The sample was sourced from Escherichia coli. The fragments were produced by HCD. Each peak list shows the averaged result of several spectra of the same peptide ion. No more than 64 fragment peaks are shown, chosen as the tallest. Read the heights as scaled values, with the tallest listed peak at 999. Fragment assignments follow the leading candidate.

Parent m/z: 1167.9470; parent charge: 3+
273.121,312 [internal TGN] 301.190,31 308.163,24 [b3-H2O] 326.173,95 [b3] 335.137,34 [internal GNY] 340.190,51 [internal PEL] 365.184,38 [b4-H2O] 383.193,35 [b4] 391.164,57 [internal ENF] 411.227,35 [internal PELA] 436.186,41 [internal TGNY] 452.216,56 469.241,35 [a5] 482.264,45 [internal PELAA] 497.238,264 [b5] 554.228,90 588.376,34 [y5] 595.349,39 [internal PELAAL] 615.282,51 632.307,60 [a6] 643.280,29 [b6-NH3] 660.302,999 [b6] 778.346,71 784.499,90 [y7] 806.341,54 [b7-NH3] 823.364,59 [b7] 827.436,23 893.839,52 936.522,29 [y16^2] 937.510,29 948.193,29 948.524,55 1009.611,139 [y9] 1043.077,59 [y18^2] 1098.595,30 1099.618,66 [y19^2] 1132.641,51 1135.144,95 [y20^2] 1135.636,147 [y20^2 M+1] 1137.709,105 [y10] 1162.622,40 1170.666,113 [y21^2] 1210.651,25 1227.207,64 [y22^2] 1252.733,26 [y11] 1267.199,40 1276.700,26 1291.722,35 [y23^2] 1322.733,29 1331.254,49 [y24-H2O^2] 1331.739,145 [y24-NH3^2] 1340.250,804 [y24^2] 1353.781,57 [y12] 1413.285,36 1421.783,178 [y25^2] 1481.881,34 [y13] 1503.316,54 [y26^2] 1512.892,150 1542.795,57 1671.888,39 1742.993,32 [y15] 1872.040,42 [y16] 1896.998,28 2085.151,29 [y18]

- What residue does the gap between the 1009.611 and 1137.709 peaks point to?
  The distance between the peaks is 128.098, which fits the residue mass of lysine (K), 128.095.

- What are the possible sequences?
  #1 Q[-17.0265]ITGNYYPELAALNVENFKTDKPQPVNTLLK [99%]

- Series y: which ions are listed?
  y5, y7, y9, y10, y11, y12, y13, y15, y16, y18, y19, y20, y21, y22, y23, y24, y25 and y26.